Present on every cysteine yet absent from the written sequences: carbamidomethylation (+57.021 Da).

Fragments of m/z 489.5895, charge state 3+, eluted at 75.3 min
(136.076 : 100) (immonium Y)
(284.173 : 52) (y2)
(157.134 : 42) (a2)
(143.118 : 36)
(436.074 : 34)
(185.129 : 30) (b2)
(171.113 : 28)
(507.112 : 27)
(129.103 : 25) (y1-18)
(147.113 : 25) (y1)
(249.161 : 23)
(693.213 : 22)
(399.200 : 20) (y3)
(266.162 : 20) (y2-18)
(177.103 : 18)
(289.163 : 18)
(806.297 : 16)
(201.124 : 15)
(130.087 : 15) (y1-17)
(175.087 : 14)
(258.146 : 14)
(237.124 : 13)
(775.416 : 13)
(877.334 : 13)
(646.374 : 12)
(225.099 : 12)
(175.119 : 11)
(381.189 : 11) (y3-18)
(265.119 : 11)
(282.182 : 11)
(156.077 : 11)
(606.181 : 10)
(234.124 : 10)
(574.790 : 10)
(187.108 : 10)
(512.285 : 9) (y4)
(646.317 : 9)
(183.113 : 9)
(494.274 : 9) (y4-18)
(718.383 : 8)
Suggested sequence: LALYTTYEIN(deam)HK - very likely, 90%
Mods: deamidation on N10
Molecular formula: C68H103N15O21
Bonds covered: 5 of 11
Source protein: MORN repeat protein (HMPREF0397_1393, D5RDV8)
Organism: Fusobacterium nucleatum
Observed mass: 1465.747 Da
Order not shown by the fragments: L1-A2, L3-E8

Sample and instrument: This one is from Fusobacterium nucleatum subsp. nucleatum ATCC 23726. Sample details: strain: ATCC 23726; material: cells; genome: NZ_CP028109.1. Digest: trypsin. The measurements used Orbitrap Fusion as the mass spectrometer and HCD for fragmentation.